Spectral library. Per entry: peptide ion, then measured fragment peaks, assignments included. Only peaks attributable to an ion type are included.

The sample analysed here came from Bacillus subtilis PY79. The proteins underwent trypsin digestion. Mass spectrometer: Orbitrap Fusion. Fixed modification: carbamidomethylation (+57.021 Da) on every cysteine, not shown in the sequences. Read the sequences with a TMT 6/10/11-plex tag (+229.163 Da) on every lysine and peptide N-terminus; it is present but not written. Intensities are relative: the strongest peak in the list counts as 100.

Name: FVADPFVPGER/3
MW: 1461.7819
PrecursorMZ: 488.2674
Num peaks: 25
120.081 13 imm. F
155.082 3 internal-PG
158.092 3 y1-NH3
175.119 16 y1
187.071 2 internal-AD
217.134 7 internal-PF-CO
230.170 31 tag ion
245.129 4 internal-PF
284.125 4 internal-ADP
344.157 3 y3-NH3
349.245 4 a1
361.184 10 y3
377.240 15 b1
441.210 14 y4-NH3
448.313 5 a2
458.237 77 y4
476.308 21 b2
547.346 19 b3
557.306 14 y5
662.373 100 b4
704.375 8 y6
759.426 15 b5
801.428 4 y7
878.500 11 a6
906.495 11 b6
Confidence: 99%